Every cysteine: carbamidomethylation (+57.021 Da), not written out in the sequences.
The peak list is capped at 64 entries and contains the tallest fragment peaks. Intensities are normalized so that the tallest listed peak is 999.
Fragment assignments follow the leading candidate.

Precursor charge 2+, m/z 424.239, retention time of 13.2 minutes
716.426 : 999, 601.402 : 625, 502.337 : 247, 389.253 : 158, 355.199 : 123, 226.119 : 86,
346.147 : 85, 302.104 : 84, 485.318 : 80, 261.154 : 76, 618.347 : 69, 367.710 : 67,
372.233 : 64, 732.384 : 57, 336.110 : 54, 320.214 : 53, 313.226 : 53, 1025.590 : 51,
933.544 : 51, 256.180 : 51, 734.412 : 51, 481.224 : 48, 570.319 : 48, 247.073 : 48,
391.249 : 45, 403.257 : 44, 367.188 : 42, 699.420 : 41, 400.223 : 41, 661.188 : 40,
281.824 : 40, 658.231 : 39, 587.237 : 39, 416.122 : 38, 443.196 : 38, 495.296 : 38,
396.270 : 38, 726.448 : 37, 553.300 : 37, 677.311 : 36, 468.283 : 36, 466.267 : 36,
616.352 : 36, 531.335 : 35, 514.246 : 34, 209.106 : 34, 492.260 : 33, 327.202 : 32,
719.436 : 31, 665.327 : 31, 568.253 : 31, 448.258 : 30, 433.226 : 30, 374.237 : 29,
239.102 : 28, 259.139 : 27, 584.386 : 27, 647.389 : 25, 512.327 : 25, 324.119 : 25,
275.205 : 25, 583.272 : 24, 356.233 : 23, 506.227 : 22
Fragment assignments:
ion	m/z
y2+	275.205
y3+	389.253
y4+	502.337
y5+	601.402
y6+	716.426
b2+	247.073
b3+	346.147
y5-NH3+	584.386
int VLN	327.202
Peptide: MDVLNKK
P(correct): 99%
Alternatives: none
Cleavages seen: 5 of 6; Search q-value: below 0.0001; Precursor neutral mass: 846.463 Da; Residues whose order the peaks leave open: none

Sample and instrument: The material is from Flavobacterium johnsoniae. Cleaved with trypsin. Spectra from timsTOF Pro.